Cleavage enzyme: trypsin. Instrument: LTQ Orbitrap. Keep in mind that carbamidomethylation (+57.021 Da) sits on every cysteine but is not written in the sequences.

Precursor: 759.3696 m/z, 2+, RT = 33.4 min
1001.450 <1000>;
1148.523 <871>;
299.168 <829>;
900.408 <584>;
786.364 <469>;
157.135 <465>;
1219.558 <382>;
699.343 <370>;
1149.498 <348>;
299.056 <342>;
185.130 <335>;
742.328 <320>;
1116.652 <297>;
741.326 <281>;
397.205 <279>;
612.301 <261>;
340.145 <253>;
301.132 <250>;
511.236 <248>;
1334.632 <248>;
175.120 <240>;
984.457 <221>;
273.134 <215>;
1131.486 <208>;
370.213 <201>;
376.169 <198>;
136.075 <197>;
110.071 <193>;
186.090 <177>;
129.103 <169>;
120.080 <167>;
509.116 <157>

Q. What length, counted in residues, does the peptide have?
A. Length: 14 residues.

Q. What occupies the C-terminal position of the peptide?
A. Lysine, i.e. K.

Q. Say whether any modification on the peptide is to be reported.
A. No reportable modification.

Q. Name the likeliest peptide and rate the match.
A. ALNAFTNSSTNSYK
Assignment confidence: confident

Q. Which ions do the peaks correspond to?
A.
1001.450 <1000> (y(9));
1148.523 <871> (y(10));
299.168 <829> (b(3));
900.408 <584> (y(8));
786.364 <469> (y(7));
157.135 <465> (a(2));
1219.558 <382> (y(11));
699.343 <370> (y(6));
1149.498 <348> (?);
299.056 <342> (?);
185.130 <335> (b(2));
742.328 <320> (?);
1116.652 <297> (?);
741.326 <281> (?);
397.205 <279> (y(3));
612.301 <261> (y(5));
340.145 <253> (?);
301.132 <250> (?);
511.236 <248> (?);
1334.632 <248> (?);
175.120 <240> (?);
984.457 <221> (?);
273.134 <215> (?);
1131.486 <208> (y(10)-NH3);
370.213 <201> (b(4));
376.169 <198> (?);
136.075 <197> (immonium Y);
110.071 <193> (?);
186.090 <177> (internal NA);
129.103 <169> (y(1)-H2O);
120.080 <167> (immonium F);
509.116 <157> (?)

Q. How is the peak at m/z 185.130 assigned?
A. Identity of m/z 185.130: b(2) - the first 2 residues (AL), charge 1+.

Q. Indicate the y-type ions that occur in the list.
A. y3, y5, y6, y7, y8, y9, y10 and y11.

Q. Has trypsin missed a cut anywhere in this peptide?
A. It has none.

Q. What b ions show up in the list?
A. b2, b3 and b4.